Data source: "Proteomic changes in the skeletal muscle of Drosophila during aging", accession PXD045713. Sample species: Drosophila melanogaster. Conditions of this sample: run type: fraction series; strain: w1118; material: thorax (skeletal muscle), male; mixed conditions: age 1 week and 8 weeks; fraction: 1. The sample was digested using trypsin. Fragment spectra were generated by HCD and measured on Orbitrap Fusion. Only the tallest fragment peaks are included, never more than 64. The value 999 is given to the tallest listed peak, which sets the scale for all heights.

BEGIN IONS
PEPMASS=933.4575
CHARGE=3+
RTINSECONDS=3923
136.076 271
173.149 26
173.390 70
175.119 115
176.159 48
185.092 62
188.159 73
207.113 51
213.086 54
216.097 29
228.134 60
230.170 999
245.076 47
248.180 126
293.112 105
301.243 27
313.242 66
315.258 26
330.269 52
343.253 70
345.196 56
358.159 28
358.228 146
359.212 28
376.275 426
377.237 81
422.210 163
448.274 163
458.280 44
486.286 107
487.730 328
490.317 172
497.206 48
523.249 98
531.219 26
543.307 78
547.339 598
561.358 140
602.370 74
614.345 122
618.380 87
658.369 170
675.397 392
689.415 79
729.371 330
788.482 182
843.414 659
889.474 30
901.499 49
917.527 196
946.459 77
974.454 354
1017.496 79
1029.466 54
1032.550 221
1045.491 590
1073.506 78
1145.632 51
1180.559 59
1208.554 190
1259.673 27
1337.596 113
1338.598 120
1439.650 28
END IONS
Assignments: y1 +K[TMT6plex] 376.275 | y2 +N 490.317 | y3 +G 547.339 | y4 +Q 675.397 | y5 +L 788.482 | y6 +E 917.527 | y7 +D 1032.550 | y8 +L 1145.632 | y9 +N 1259.673 | b1 +[TMT6plex]-Q 358.228 | b2 +Q 486.286 | b3 +G 543.307 | b4 +A 614.345 | b5 +D 729.371 | b6 +N 843.414 | b7 +M 974.454 | b8 +A 1045.491 | b9 +Y 1208.554 | b10 +E 1337.596 | y4-17 658.369 | a7 946.459 | a8 1017.496 | a9 1180.559 | int TN 216.097 | int NL 228.134 | int DE 245.076 | int YE 293.112 | int LDE 358.159 | imm. Y 136.076 | tag ion 230.170 | b10 iso1 1338.598
Leading candidate: [TMT6plex]-QQGADNMAYETTNLDELQGNK[TMT6plex] (confidence 0.99)
Mods: a TMT 6/10/11-plex tag on the N-terminus and a TMT 6/10/11-plex tag on K21
Precursor error: -3.1 ppm
Explained intensity: 74%
Cleavages seen: 19 of 20
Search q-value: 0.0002